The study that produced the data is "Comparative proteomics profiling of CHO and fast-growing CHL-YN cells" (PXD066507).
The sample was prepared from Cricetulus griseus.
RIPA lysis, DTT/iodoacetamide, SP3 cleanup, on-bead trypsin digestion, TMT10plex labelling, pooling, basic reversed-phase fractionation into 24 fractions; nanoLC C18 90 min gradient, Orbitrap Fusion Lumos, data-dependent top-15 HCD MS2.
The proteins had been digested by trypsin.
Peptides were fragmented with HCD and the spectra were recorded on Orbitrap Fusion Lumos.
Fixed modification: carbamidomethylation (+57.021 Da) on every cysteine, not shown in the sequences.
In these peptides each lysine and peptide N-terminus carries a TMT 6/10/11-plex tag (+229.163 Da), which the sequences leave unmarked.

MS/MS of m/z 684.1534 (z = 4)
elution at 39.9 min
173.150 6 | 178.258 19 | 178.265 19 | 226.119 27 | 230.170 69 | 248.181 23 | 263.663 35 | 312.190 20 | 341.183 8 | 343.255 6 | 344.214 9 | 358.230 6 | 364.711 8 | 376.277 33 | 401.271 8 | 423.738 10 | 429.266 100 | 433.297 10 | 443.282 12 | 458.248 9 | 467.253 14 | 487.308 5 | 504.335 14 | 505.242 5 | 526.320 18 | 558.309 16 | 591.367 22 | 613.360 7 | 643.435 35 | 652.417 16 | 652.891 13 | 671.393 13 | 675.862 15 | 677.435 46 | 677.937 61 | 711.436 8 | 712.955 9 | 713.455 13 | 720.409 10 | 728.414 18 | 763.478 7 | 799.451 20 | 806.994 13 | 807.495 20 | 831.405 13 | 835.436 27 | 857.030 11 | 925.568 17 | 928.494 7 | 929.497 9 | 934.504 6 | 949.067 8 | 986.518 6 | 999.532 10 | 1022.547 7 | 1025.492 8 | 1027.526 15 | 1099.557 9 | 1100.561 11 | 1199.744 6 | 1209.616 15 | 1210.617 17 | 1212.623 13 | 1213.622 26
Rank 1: AGAPPPSGSAVSTAPQQKPIGK [0.99]
Modifications: only the fixed ones
Elemental formula: C113[13C]12H208N29[15N]3O35
Calculated mass: 2732.5793 Da
Precursor mass error: +1.9 ppm
Explained intensity: 45%
Precursor neutral mass: 2732.584 Da
Order taken from the database: A1-G2, P5-A10, P15-K18, P19-I20
Fragment assignments: {"y1": 376.277, "y2": 433.297, "y4": 643.435, "y8++": 677.435, "y9++": 712.955, "y10++": 763.478, "y11++": 806.994, "b2": 358.230, "b3": 429.266, "b4": 526.320, "b10": 1022.547, "a3": 401.271, "int GAP": 226.119, "int PQQK": 711.436, "cleaved tag": 230.170, "y8++ M+1": 677.937, "y9++ M+1": 713.455, "y11++ M+1": 807.495}